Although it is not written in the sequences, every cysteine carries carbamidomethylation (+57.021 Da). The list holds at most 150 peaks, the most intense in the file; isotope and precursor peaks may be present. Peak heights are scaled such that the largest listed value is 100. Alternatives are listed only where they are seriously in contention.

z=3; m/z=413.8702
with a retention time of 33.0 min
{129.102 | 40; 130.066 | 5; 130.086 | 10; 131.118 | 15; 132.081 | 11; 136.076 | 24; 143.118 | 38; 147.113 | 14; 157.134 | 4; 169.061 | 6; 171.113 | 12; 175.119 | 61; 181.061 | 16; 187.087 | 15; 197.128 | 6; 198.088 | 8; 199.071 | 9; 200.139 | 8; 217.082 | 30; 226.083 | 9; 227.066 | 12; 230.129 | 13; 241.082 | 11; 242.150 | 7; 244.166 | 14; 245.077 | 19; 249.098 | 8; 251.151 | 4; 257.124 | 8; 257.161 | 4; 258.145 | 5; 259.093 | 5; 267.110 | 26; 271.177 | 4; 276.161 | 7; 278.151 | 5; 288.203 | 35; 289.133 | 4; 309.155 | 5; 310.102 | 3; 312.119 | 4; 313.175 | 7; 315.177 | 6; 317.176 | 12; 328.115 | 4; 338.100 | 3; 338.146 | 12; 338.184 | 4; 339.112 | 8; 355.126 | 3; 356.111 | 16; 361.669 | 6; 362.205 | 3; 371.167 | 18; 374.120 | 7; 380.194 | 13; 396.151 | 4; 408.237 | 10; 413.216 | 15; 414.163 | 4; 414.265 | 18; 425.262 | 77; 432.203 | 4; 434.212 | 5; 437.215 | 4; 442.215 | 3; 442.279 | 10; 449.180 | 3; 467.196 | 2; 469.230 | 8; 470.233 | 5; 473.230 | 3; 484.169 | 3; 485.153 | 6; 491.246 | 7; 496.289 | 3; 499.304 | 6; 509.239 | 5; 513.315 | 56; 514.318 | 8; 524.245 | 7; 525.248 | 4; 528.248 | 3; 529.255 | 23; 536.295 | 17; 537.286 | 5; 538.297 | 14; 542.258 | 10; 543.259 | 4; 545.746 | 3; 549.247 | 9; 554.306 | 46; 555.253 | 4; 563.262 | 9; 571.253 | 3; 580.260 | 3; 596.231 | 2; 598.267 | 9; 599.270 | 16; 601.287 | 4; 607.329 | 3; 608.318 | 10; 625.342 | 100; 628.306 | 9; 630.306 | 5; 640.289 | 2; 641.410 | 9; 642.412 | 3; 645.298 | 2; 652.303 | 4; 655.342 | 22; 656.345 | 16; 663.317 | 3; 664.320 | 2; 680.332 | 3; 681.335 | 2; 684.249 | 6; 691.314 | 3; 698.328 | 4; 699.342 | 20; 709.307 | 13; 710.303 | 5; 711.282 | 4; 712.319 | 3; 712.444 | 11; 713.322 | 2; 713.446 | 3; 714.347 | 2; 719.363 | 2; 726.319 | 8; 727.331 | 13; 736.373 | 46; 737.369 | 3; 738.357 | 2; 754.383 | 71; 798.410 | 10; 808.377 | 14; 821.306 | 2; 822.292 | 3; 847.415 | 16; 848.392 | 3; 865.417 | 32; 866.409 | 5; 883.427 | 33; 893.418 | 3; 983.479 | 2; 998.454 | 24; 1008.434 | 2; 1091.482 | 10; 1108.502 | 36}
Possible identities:
#1 IQDEEAEHIR	confident
Modified residues: none
Intensity explained: 46%
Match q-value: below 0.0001
From protein: Uncharacterized protein (g.16850, A0A1B6FCE2)
Neutral mass: 1238.589 Da
Stretches of unproven order: I1-Q2
Fragment ions: 175.119 = y1, 217.082 = internal DE-CO, 227.066 = internal DE-H2O, 241.082 = internal EE-H2O, 242.150 = b2, 245.077 = internal DE, 249.098 = internal EH-H2O, 251.151 = internal HI, 259.093 = internal EE, 267.110 = internal EH, 271.177 = y2-NH3, 288.203 = y2, 313.175 = y5++, 338.146 = internal AEH, 356.111 = internal DEE-H2O, 374.120 = internal DEE, 380.194 = internal EHI, 408.237 = y3-NH3, 425.262 = y3, 442.215 = y7++, 524.245 = b9-H2O++, 536.295 = y4-H2O, 554.306 = y4, 607.329 = y5-H2O, 608.318 = y5-NH3, 625.342 = y5, 736.373 = y6-H2O, 754.383 = y6, 865.417 = y7-H2O, 866.409 = y7-NH3, 883.427 = y7, 998.454 = y8, 1108.502 = y9-H2O

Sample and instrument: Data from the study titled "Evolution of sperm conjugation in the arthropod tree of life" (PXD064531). Sample details: organism: Cuerna striata; material: spermatostyles (pooled from several males); extract: SDS-PAGE gel slice, in-gel tryptic digest; fraction: gel slice 2. Protease used: trypsin. What were the spectra measured on? Orbitrap Fusion Lumos.